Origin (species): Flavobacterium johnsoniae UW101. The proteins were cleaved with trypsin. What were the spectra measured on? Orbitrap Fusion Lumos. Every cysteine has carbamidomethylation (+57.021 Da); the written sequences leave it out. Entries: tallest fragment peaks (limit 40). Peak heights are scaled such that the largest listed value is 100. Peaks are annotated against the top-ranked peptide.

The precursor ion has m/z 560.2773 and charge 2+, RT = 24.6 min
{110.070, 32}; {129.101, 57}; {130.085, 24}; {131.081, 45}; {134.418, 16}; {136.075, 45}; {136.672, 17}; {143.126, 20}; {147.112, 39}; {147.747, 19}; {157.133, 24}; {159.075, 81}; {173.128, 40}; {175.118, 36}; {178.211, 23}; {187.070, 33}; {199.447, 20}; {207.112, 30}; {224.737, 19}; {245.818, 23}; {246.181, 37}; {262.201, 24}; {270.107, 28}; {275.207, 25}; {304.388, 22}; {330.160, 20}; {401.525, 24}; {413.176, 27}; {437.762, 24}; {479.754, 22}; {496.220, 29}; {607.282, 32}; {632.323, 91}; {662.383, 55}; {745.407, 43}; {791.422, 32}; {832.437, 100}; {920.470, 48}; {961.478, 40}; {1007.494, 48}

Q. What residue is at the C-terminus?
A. Lysine (K).

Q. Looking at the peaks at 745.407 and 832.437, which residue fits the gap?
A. gap=87.030; residue=serine (S); residue mass=87.032

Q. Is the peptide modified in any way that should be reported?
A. No, there is none to report.

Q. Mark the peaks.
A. y(1) +K 147.112 | y(5) 632.323 | y(6) +I 745.407 | y(7) +S 832.437 | y(8) +E 961.478 | b(2) +TG 159.075 | y(1)-H2O 129.101 | y(1)-NH3 130.085 | b(3)-H2O 270.107 | a(2) 131.081

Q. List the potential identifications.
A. TGESIEENIK (99%)